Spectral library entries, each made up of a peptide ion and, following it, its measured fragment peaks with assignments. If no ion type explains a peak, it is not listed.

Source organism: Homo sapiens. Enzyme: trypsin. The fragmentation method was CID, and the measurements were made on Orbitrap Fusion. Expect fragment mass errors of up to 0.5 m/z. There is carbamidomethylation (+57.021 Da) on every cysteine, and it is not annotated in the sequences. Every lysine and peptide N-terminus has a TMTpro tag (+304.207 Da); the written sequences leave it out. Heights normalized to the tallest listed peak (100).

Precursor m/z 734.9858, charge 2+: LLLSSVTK
418.36	79	b1
451.28	49	y1
531.44	78	b2
552.45	52	y2
644.56	60	b3
720.49	34	y4-18
725.77	100	parent-18(2+)
818.73	34	b5
825.61	64	y5
917.69	45	b6
938.72	48	y6
1051.72	52	y7
Posterior probability: 0.95